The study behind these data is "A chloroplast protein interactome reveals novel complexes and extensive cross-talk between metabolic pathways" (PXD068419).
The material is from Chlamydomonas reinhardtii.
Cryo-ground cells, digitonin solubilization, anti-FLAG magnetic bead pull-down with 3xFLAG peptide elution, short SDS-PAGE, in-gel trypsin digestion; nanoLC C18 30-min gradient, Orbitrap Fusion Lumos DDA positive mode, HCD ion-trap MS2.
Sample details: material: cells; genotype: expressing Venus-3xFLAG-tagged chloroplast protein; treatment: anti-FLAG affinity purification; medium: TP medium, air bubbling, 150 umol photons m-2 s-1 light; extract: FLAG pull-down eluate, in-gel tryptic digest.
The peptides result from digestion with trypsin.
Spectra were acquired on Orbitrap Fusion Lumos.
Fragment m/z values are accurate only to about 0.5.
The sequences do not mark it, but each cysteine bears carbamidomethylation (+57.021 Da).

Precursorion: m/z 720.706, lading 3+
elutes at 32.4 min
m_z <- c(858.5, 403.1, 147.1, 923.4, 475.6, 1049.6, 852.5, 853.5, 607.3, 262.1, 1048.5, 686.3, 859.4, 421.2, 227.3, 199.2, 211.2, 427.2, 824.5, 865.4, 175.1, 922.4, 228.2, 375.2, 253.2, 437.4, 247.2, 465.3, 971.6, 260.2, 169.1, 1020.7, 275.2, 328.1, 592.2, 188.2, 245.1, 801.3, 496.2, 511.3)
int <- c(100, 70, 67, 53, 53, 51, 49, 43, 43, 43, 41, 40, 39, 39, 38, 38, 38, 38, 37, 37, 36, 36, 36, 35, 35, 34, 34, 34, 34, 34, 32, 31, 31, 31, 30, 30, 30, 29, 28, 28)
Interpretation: EYQIGPVGPLALGDEVM[+15.9949]LSR
Probability: 90%
Share of listed intensity explained: 22%; Bond coverage: 6 of 19; Observed mass: 2159.096 Da; Cleavage: one end was not made by the enzyme
Peak annotations:
y1+ 175.1
y2+ 262.1
y3+ 375.2
y3++ 188.2
y7+ 865.4
y8+ 922.4
b3+ 421.2
y2-NH3+ 245.1
b3-H2O+ 403.1